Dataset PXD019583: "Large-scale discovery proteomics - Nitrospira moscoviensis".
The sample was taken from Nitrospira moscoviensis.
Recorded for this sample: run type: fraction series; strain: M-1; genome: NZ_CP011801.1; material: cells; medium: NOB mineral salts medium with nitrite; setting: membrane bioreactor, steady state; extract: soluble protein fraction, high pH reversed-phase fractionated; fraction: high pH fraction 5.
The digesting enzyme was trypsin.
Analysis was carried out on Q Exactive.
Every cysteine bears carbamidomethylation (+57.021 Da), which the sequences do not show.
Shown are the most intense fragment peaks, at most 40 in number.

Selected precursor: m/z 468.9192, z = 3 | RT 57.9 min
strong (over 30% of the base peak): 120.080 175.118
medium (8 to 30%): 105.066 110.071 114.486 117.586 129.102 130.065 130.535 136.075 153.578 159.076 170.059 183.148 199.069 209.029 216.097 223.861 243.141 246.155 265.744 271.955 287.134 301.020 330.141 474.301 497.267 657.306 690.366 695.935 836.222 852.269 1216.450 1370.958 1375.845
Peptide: SQAPIFASESVIR (secure)
Modifications: none
Formula: C62H101N17O20
Calculated mass: 1403.7409 Da
Share of listed intensity explained: 39%
Backbone bonds with an ion: 6 of 12
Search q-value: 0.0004
Species: Nitrospira moscoviensis
Neutral mass: 1403.736 Da
Marked peaks: {"F immonium": 120.080, "y1": 175.118, "b2-NH3": 199.069, "b2": 216.097, "b3": 287.134, "y4": 474.301, "b5": 497.267, "y6": 690.366}